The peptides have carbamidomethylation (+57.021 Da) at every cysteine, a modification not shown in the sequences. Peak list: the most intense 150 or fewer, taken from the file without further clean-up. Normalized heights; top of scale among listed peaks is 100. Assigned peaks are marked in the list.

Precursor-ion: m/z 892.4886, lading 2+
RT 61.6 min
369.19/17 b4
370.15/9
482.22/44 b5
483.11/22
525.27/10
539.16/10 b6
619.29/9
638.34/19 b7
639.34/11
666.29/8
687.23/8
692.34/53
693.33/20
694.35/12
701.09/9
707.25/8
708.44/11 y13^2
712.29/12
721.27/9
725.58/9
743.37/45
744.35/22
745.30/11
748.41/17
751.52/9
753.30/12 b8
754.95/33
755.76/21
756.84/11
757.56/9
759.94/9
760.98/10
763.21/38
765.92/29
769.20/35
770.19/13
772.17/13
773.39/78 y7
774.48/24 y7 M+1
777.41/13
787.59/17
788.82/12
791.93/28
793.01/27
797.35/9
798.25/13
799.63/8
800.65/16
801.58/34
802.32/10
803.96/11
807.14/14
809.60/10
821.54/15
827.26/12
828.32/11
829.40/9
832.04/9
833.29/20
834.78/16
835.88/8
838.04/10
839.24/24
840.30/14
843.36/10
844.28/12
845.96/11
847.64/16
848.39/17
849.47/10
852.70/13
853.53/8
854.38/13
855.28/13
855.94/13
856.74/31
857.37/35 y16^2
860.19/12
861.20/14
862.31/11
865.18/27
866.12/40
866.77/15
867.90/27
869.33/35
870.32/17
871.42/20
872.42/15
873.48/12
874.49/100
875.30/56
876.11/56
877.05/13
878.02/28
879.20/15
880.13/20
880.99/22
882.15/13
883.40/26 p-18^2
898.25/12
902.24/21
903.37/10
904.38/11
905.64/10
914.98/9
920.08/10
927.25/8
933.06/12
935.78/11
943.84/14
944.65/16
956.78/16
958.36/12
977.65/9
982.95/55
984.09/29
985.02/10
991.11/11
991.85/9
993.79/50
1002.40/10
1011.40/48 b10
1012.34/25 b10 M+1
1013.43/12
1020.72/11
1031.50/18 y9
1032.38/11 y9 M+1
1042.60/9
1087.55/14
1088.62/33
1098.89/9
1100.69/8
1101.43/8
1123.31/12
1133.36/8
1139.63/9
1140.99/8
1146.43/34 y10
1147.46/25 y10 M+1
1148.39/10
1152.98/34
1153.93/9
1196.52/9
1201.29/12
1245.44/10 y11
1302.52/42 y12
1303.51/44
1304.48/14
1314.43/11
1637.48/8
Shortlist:
* AIIAIGVDEEPSTEVLK (very strong, 99%)
Mods: none
Theoretical neutral mass: 1782.9615 Da
Mass error: +0.6 ppm
Explained intensity: 18%
Bond coverage: 7 of 16
Order not shown by the fragments: I2-A4, P11-K17

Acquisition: Cleavage enzyme: trypsin. Fragmentation: CID. Fragment m/z values are accurate only to about 0.5.